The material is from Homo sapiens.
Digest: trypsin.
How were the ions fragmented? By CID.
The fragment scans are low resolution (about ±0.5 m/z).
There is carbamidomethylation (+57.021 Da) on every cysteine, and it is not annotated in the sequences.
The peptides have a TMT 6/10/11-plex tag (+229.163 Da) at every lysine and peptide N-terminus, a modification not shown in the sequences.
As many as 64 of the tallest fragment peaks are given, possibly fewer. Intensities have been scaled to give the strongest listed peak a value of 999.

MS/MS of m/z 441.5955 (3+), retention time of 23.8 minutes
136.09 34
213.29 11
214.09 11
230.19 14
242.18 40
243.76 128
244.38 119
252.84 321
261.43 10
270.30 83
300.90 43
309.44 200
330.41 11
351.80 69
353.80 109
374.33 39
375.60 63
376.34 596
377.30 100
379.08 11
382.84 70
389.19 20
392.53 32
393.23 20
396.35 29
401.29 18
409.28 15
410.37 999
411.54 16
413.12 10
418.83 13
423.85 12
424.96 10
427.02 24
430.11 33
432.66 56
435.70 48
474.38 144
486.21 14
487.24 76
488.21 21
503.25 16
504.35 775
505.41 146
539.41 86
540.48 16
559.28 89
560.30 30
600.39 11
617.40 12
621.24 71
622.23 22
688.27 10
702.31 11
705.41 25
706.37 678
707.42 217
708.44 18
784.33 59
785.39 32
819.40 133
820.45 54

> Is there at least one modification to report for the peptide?
No, there is none to report.

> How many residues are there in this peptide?
7 amino acid residues.

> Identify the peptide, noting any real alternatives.
EAEFLQK
Match confidence: high, 95%
Could also be: none

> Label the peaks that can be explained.
252.84: y2++, 309.44: y3++, 353.80: b4++, 376.34: y1, 377.30: y1 iso1, 382.84: y4++, 410.37: b5++, 430.11: b2, 474.38: b6++, 504.35: y2, 505.41: y2 iso1, 559.28: b3, 560.30: b3 iso1, 706.37: b4, 707.42: b4 iso1, 819.40: b5, 820.45: b5 iso1

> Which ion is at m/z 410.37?
m/z 410.37 is assigned as b5++, that is, the first 5 residues (EAEFL), charge 2+.

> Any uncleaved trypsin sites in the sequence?
None.

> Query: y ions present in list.
y1, y2, y3 and y4.